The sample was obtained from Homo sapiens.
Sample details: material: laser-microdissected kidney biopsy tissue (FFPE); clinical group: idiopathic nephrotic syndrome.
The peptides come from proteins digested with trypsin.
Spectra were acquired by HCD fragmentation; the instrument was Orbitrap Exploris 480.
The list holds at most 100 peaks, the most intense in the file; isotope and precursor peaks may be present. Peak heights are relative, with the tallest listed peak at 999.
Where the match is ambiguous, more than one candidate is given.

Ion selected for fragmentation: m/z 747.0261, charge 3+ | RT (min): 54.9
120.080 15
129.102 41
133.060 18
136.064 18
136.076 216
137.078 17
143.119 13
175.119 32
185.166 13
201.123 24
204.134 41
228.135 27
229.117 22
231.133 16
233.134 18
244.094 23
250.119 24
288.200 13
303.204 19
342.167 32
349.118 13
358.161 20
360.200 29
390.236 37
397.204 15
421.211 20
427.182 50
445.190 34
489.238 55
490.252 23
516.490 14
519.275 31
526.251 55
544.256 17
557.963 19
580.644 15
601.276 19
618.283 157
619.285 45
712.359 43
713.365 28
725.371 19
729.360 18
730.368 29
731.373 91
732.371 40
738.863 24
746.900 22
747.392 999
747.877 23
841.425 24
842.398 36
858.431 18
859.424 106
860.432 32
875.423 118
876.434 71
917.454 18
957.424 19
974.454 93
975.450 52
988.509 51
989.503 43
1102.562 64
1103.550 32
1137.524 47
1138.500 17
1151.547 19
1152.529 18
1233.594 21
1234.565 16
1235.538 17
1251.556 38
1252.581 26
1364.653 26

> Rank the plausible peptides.
KVNPDTGYINYDQLEENAR
Certainty: 99%

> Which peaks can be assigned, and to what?
- 175.119: y1 +R
- 360.200: y3 +NA
- 489.238: y4 +E
- 618.283: y5 +E
- 731.373: y6 +L
- 859.424: y7 +Q
- 974.454: y8 +D
- 1137.524: y9 +Y
- 1251.556: y10 +N
- 1364.653: y11 +I
- 712.359: b7
- 875.423: b8 +Y
- 988.509: b9 +I
- 1102.562: b10 +N
- 841.425: y7-H2O
- 842.398: y7-NH3
- 421.211: y7-H2O²⁺
- 957.424: y8-NH3
- 228.135: IN internal
- 244.094: DQ internal
- 136.076: immonium Y
- 137.078: immonium Y M+1
- 619.285: y5 M+1
- 713.365: b7 M+1
- 732.371: y6 M+1
- 860.432: y7 M+1
- 876.434: b8 M+1
- 975.450: y8 M+1

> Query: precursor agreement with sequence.
Calculation gives m/z 747.0257, hence an error of +0.5 ppm.

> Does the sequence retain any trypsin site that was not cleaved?
Yes; the enzyme missed 1, after K1.

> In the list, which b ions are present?
b7, b8, b9 and b10.